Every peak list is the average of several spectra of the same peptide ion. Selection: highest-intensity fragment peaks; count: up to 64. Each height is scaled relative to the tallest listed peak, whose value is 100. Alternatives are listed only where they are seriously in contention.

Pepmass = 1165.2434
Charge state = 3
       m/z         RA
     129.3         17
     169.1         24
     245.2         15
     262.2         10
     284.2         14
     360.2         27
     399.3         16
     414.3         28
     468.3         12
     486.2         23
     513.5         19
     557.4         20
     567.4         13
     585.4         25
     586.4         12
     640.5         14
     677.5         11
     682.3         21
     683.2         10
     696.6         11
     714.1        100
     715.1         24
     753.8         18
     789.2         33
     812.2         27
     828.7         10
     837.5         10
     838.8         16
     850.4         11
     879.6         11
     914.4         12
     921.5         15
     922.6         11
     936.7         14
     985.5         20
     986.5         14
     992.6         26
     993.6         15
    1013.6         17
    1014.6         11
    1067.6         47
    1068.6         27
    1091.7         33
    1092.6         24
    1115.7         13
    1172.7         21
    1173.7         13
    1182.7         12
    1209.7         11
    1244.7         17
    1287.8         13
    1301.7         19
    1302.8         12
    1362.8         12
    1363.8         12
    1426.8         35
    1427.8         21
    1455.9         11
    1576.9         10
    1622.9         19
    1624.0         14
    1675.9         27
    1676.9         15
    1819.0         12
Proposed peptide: SPADDVPDGNSSHLLAVPVPVPM[Oxidation]DPAAAEDVPVAK
P(correct): 90%
Mods: oxidation on M23
Cleavages seen: 14 of 34
Fragment ions: 399.3 = b8^2 | 414.3 = y4 | 468.3 = b5-18 | 486.2 = b5 | 513.5 = y5 | 557.4 = a6 | 567.4 = b6-18 | 585.4 = b6 | 586.4 = b6+i | 640.5 = b13^2 | 682.3 = b7 | 683.2 = b7+i | 714.1 = y14^2 | 789.2 = b16^2 | 812.2 = y16^2 | 838.8 = b17^2 | 936.7 = b19^2 | 985.5 = b20^2 | 1067.6 = y11 | 1068.6 = y11+i | 1182.7 = y12 | 1426.8 = y14 | 1427.8 = y14+i | 1576.9 = b16 | 1622.9 = y16 | 1624.0 = y16+i | 1675.9 = b17 | 1676.9 = b17+i | 1819.0 = y18

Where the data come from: The sample under study is from Zea mays. Fragmentation method: HCD. Fragment tolerance: 0.5 m/z.